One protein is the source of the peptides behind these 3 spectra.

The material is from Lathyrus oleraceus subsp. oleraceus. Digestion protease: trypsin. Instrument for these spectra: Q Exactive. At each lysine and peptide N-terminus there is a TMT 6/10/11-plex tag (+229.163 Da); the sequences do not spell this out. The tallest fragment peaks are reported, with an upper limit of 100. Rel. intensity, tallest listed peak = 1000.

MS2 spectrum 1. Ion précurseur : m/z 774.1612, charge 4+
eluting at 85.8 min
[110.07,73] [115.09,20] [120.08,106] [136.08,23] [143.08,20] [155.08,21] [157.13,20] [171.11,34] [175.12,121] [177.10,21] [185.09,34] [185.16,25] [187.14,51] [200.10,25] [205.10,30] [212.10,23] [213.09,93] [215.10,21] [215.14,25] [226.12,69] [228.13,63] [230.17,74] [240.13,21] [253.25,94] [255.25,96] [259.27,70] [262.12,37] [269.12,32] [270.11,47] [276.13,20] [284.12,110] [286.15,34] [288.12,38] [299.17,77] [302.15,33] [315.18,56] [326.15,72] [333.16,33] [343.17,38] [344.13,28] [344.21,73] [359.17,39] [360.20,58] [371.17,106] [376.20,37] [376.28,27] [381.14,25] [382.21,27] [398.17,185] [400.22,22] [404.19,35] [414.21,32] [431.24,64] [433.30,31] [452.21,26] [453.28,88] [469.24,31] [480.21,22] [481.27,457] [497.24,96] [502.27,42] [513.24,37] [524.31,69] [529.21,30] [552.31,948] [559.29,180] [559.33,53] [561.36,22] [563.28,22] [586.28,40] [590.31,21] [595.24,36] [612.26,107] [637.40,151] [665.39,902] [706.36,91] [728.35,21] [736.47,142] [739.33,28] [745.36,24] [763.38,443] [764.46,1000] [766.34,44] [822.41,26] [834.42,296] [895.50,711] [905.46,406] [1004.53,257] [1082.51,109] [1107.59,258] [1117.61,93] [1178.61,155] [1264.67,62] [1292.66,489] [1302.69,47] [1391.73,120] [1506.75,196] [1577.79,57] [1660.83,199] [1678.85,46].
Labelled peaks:
175.12 y1
360.20 y3
431.24 y4
502.27 y5
559.29 y6
706.36 y7
763.38 y8
834.42 y9
905.46 y10
1004.53 y11
1117.61 y12
1302.69 y14
344.21 b1
481.27 b2
552.31 b3
665.39 b4
764.46 b5
895.50 b6
1107.59 b8
1178.61 b9
1292.66 b10
1391.73 b11
1506.75 b12
1577.79 b13
1678.85 b14
286.15 y2-NH3
343.17 y3-NH3
414.21 y4-NH3
1660.83 b14-H2O
453.28 a2
524.31 a3
637.40 a4
736.47 a5
1264.67 a10
115.09 internal AA-CO
143.08 internal AA
171.11 internal VA
177.10 internal GF-CO
185.09 internal PD-CO
187.14 internal TI-CO
200.10 internal AAG
205.10 internal GF
213.09 internal PD
215.10 internal VD
215.14 internal TI
228.13 internal IN
262.12 internal GFG
270.11 internal DAT-H2O
276.13 internal AGF
284.12 internal PDA
288.12 internal DAT
299.17 internal INA
333.16 internal AGFG
344.13 internal MPD
398.17 internal PDAN
400.22 internal ATIN
497.24 internal PDANV
612.26 internal PDANVD
110.07 immonium H
120.08 immonium F
230.17 intact tag
Top candidate: NHAIVMPDANVDATINALVAAGFGAAGQR (0.99)

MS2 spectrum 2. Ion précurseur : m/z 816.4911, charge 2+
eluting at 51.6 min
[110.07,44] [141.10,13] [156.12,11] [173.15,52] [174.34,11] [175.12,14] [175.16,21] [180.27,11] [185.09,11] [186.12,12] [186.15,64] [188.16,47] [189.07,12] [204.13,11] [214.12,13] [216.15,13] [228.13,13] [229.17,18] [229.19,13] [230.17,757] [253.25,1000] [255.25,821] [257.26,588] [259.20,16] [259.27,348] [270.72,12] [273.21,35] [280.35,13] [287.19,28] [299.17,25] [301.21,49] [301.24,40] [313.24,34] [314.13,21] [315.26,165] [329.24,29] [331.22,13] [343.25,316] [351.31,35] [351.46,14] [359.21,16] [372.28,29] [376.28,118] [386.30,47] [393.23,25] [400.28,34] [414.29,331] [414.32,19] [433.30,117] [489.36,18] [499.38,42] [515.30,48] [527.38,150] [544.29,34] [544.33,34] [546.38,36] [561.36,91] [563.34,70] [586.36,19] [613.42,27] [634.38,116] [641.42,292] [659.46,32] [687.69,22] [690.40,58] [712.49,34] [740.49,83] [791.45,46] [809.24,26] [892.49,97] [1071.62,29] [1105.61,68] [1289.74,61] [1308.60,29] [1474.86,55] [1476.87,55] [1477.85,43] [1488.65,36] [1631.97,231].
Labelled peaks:
376.28 y1
433.30 y2
561.36 y3
690.40 y4
791.45 y5
892.49 y6
1105.61 y8
1289.74 y10
343.25 b1
414.29 b2
527.38 b3
641.42 b4
740.49 b5
1071.62 b8
544.33 y3-NH3
315.26 a1
386.30 a2
499.38 a3
613.42 a4
712.49 a5
1631.97 precursor
299.17 internal ALN
230.17 intact tag
Top candidate: LALNVTTEQGK (0.99)

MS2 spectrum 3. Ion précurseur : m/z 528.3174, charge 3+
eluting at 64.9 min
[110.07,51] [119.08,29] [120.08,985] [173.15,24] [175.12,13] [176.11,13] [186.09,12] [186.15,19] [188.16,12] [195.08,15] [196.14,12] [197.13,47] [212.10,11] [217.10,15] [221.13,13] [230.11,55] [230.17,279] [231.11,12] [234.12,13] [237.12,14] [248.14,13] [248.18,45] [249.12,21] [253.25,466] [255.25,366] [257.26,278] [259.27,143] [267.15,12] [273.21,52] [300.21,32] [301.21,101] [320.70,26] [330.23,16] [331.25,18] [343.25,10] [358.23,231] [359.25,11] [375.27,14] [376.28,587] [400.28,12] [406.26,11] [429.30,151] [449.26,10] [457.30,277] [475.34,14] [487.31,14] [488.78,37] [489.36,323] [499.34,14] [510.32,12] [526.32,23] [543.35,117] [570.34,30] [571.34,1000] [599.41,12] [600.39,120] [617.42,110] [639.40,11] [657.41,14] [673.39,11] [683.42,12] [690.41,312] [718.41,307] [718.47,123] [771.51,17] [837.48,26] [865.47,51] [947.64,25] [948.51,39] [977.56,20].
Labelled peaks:
376.28 y1
489.36 y2
617.42 y3
718.47 y4
301.21 b1
358.23 b2
457.30 b3
571.34 b4
718.41 b5
865.47 b6
359.25 y1-NH3
599.41 y3-H2O
600.39 y3-NH3
948.51 b7-H2O
273.21 a1
330.23 a2
429.30 a3
543.35 a4
690.41 a5
837.48 a6
212.10 internal TQ-H2O
221.13 internal FT-CO
230.11 internal TQ
231.11 internal FT-H2O
249.12 internal FT
120.08 immonium F
230.17 intact tag
Top candidate: AGVNFFTQIK (0.99)

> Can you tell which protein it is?
methylmalonate-semialdehyde dehydrogenase (CoA acylating) (KIW84_072668, A0A9D4VLW2, Pisum sativum).

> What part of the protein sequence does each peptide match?
LALNVTTEQGK (154-164), NHAIVMPDANVDATINALVAAGFGAAGQR (323-351), AGVNFFTQIK (536-545).

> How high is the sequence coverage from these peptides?
The protein has 570 residues and they cover 50 of them (9%).